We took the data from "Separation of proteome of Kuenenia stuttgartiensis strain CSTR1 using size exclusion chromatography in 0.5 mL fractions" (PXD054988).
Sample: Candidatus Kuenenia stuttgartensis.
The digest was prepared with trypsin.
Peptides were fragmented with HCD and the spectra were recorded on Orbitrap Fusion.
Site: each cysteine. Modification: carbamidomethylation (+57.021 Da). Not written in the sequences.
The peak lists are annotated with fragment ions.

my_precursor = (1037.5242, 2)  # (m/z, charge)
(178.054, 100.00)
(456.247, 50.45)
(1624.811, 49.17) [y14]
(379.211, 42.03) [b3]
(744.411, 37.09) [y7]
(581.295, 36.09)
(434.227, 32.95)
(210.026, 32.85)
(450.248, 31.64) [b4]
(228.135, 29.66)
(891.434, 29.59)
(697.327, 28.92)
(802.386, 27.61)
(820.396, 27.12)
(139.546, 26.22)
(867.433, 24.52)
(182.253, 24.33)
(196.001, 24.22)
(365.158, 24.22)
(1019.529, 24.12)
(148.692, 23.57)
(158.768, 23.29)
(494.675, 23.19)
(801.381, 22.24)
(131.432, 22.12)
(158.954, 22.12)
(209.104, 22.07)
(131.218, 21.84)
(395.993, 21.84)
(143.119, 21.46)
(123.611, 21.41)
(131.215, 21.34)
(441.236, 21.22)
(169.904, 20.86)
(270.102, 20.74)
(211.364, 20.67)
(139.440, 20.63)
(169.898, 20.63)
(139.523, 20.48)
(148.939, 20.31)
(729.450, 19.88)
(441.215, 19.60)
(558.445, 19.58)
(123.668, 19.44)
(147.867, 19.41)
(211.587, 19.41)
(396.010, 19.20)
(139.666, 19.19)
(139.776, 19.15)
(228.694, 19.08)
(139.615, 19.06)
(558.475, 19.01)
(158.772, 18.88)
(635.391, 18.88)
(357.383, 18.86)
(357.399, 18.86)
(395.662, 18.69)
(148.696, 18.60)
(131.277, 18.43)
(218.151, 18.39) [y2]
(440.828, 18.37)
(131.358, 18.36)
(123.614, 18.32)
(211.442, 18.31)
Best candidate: LQHAPNIYYTEPQGMLAK
Conf.: 60%
Also possible: another sequence or form - 40%
Measured neutral mass: 2073.034 Da